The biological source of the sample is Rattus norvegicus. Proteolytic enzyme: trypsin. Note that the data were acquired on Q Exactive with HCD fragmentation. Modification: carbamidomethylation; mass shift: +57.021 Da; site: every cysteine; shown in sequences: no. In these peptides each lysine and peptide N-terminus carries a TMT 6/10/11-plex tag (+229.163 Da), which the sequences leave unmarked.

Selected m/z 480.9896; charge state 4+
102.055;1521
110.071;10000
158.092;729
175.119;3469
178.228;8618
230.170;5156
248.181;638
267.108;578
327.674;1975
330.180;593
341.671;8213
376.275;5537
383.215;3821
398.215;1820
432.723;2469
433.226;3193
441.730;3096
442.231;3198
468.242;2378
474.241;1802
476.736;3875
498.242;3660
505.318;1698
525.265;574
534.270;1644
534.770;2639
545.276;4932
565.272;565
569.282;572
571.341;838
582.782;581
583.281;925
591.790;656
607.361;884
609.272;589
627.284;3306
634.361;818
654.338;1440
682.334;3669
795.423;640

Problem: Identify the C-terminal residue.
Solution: Residue: arginine (R).

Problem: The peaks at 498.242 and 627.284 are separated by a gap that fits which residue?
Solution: A gap of 129.042 fits glutamate (E), residue mass 129.043.

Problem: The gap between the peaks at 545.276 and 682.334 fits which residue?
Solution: They sit 137.058 apart, and that matches histidine (H) (residue mass 137.059).

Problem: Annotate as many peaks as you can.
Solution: 175.119 = y1, 383.215 = y3, 498.242 = y4, 627.284 = y5, 474.241 = b2, 545.276 = b3, 682.334 = b4, 341.671 = b4++, 795.423 = b5, 398.215 = b5++, 441.730 = b6++, 534.270 = b8++, 158.092 = y1-NH3, 609.272 = y5-H2O, 432.723 = b6-H2O++, 468.242 = b7-H2O++, 525.265 = b8-H2O++, 582.782 = b9-NH3++, 654.338 = a4, 476.736 = p-NH3++++, 102.055 = imm(E), 110.071 = imm(H), 230.170 = whole tag, 442.231 = b6++ iso1

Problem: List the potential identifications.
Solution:
- DEAHLSANNLEDAHR (very high)

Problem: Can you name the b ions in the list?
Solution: b2, b3, b4, b5, b6 and b8.

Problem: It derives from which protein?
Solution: Polyamine-modulated factor 1-binding protein 1 (Pmfbp1, Q9Z221), residues 452 to 466.